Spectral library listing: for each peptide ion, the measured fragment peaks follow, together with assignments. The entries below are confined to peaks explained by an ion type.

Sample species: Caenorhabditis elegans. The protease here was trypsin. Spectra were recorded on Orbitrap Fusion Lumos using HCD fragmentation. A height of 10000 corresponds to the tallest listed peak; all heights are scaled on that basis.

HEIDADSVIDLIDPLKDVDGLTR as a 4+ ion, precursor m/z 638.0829
201.124  2620 "int ID-CO",
229.120  2957 "int ID",
326.172  1254 "int IDP",
342.205  2673 "int IDL",
380.197  1372 "b3",
446.276  3933 "y4",
495.221  1270 "b4",
557.320  8042 "y10++",
561.303  3369 "y5",
566.259  2847 "b5",
614.833  2949 "y11++",
660.371  1674 "y6",
671.369  2144 "y12++",
681.291  2751 "b6",
727.917  2808 "y13++",
728.425  4778 "y13++ iso1",
750.311  6035 "b7-H2O",
768.322  6289 "b7",
775.395  3994 "y7",
776.417  2052 "y14-H2O++",
785.431  8599 "y14++",
785.934  10000 "y14++ iso1",
841.974  4902 "y15++",
842.475  7368 "y15++ iso1",
849.372  4321 "b8-H2O",
867.391  4604 "b8",
903.492  2729 "y8",
1113.633  4331 "y10",
1228.656  1796 "y11",
1229.654  2085 "y11 iso1"
Confidence in the match: 0.99

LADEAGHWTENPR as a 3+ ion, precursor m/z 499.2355
110.072  1302 "imm. H",
157.134  3708 "a2",
175.120  1217 "y1",
185.129  1797 "b2",
195.089  984 "int GH",
245.078  1238 "int DE",
272.173  1698 "y2",
316.119  1487 "int ADE",
470.230  2904 "y7++",
497.253  1047 "y4-H2O",
589.776  1822 "y10-H2O++",
598.780  1856 "y10++",
599.283  1930 "y5-NH3",
616.309  6118 "y5",
656.296  6753 "y11++",
683.308  1301 "y12-NH3++",
691.814  7986 "y12++",
802.389  10000 "y6",
939.451  1182 "y7",
996.466  2876 "y8",
1067.515  1063 "y9"
Confidence in the match: 0.99

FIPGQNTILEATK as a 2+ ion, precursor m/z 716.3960
120.081  2839 "imm. F",
129.103  1387 "y1-H2O",
147.113  680 "y1",
233.166  4158 "a2",
283.143  1459 "int PGQ",
448.240  820 "y4",
561.324  1648 "y5",
577.321  895 "y11-H2O++",
577.815  1668 "y11-NH3++",
586.324  10000 "y11++",
674.417  1037 "y6",
775.461  1378 "y7",
889.502  1851 "y8",
1074.583  3373 "y10",
1171.637  5806 "y11"
Confidence in the match: 0.99

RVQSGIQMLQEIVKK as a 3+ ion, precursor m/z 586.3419
120.082  2410 "b2-NH3++",
129.103  7551 "y1-H2O",
147.114  4413 "y1",
528.294  8827 "b5",
616.412  3620 "y5",
641.383  9025 "b6",
744.472  4941 "y6",
769.443  10000 "b7",
857.564  4817 "y7",
900.488  6257 "b8",
988.597  5645 "y8"
Confidence in the match: 0.99

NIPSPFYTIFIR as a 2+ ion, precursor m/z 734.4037
120.081  497 "imm. F",
136.076  316 "imm. Y",
157.097  1054 "int PS-CO",
167.081  250 "int PS-H2O",
175.119  1147 "y1",
185.092  1399 "int PS",
200.140  6094 "a2",
217.134  1053 "int PF-CO",
228.135  1055 "b2",
245.128  1062 "int PF",
435.272  751 "y3",
520.291  398 "y8-NH3++",
528.800  4260 "y8++",
548.358  611 "y4",
620.841  536 "y10++",
649.406  1715 "y5",
812.467  3560 "y6",
959.533  1897 "y7",
1056.591  6128 "y8",
1143.630  2429 "y9",
1223.658  420 "y10-NH3",
1240.676  10000 "y10"
Confidence in the match: 0.99

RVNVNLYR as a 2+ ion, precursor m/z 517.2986
136.076  996 "imm. Y",
158.093  496 "y1-NH3",
175.119  3382 "y1",
321.158  1168 "y2-NH3",
338.186  421 "y2",
370.224  493 "b3",
434.244  432 "y3-NH3",
469.291  509 "b4",
508.788  10000 "prec-NH3++",
583.334  2063 "b5",
664.383  530 "y5",
668.426  1019 "a6",
679.386  614 "b6-NH3",
696.419  2893 "b6",
778.422  1636 "y6",
831.483  1893 "a7",
842.457  648 "b7-NH3",
859.481  2616 "b7",
877.492  2170 "y7"
Confidence in the match: 0.99